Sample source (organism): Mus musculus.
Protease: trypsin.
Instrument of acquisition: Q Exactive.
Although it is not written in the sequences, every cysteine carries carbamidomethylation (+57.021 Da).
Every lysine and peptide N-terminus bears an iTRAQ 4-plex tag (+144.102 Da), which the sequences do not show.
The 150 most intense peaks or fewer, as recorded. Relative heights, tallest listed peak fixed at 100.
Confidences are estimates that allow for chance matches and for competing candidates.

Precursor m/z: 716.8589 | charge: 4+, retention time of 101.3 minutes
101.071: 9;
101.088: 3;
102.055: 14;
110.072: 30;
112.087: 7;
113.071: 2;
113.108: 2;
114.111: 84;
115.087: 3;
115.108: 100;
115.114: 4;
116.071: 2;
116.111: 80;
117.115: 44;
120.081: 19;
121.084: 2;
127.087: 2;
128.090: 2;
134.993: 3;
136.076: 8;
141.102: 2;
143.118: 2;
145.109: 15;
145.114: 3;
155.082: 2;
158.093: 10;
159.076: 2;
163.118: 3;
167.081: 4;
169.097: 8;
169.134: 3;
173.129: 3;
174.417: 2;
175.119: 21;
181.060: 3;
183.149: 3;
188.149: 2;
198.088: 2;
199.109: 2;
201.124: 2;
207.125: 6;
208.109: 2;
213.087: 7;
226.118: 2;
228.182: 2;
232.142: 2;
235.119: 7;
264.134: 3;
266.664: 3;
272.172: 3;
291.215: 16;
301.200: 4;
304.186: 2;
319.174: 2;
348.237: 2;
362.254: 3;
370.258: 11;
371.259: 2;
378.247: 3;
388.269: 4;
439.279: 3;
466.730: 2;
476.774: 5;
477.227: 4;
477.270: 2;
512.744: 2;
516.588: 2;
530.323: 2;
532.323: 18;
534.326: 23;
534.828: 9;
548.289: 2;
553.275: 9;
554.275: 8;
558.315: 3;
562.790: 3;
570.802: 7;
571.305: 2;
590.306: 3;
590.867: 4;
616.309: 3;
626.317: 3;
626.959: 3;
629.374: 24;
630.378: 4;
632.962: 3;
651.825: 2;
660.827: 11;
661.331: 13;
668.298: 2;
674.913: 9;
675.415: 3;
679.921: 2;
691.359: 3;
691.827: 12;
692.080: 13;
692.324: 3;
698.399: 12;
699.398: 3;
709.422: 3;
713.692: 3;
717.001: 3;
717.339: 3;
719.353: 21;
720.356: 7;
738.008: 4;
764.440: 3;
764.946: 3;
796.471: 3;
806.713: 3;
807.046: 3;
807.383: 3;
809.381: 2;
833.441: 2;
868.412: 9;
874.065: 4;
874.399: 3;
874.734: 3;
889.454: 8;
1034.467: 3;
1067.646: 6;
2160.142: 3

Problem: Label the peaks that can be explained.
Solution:
y1+: 291.215
y2+: 378.247
y4+: 532.323
y4++: 266.664
y5+: 629.374
b3+: 477.227
b4+: 590.306
b5+: 719.353
b7+: 889.454
b10++: 626.317
y6-H3PO4+: 698.399
y8-H3PO4+: 1067.646
y8-H3PO4++: 534.326
y9-H3PO4++: 590.867
y11-H3PO4++: 674.913
b11-H3PO4++: 660.827
a1+: 188.149
a5+: 691.359
Imm-Q: 101.071
Imm-E: 102.055
Imm-H: 110.072
whole tag: 145.109
tag reporter: 114.111
tag reporter: 115.108
tag reporter: 115.114
tag reporter: 116.111
tag reporter: 117.115
y8-H3PO4++ isotope: 534.828
y5+ isotope: 630.378
b11-H3PO4++ isotope: 661.331
y11-H3PO4++ isotope: 675.415
y6-H3PO4+ isotope: 699.398
b5+ isotope: 720.356

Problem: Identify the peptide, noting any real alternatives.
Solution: ACTLELGPHQS[Phospho]PALPKS[Phospho]PPGSK
Conf.: firm
Also possible: none

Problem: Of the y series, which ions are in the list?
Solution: y1, y2, y4 and y5.

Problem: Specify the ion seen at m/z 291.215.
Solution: m/z 291.215 is due to y1+, that is, the last residue (K), charge 1+.

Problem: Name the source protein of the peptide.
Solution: FERM, ARHGEF and pleckstrin domain-containing protein 1 (Farp1, F8VPU2), residues 417 to 438.

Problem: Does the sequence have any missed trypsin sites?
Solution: missed=1; after K16.